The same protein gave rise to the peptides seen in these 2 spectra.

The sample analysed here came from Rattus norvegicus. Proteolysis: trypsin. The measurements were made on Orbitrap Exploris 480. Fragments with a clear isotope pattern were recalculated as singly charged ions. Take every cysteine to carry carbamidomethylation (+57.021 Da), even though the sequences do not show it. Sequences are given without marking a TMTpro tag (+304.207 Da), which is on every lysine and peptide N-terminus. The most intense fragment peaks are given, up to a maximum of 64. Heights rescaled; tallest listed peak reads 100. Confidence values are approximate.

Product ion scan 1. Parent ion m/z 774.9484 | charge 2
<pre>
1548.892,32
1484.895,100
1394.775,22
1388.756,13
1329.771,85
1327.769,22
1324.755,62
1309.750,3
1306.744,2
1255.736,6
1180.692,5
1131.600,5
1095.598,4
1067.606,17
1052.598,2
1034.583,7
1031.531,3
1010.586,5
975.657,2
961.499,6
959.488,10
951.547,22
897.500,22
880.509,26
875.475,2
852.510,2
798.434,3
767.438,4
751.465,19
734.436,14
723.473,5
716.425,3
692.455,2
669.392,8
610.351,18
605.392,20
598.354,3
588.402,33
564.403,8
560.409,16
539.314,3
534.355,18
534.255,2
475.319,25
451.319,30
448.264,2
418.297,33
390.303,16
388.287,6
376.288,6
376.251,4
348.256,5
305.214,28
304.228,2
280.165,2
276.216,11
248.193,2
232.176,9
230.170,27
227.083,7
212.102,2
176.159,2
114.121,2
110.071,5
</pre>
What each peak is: 588.402: b3, 418.297: b1, 1548.892: precursor, 451.319: y1, 305.214: whole tag, 880.509: b5, 475.319: b2, 897.500: y5-CH4SO, 951.547: b6, 605.392: y3-CH4SO, 751.465: b4, 534.355: y2-CH4SO, 1067.606: y7-CH4SO, 390.303: a1, 560.409: a3, 734.436: y4-CH4SO, 669.392: y3, 1034.583: b7-CH4SO, 961.499: y5, 1131.600: y7, 723.473: a4, 1010.586: y6-CH4SO, 598.354: y2, 798.434: y4, 852.510: a5
Possible peptides:
1. LGIYEAM[+15.9949]K | very high, 99%

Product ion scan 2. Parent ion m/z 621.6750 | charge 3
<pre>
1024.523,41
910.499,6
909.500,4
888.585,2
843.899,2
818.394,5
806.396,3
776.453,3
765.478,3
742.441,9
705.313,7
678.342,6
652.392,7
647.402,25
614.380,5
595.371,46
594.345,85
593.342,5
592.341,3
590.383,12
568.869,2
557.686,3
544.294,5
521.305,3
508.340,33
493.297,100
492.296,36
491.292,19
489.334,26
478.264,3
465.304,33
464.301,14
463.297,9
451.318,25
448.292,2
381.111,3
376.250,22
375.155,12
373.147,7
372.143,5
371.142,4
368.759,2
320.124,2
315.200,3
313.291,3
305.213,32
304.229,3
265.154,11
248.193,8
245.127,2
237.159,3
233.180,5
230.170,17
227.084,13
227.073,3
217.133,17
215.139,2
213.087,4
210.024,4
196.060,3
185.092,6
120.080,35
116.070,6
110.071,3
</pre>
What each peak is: 595.371: y3, 1024.523: b7, 120.080: immonium F, 508.340: y2, 305.213: whole tag, 489.334: b2, 451.318: y1, 647.402: b4, 376.250: b1, 590.383: b3, 742.441: y4, 909.500: b6, 776.453: b5-H2O, 320.124: GFD internal
Possible peptides:
1. AITGFDDPFSGK | very high, 99%

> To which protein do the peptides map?
Desmoplakin (Dsp, F1LMV6).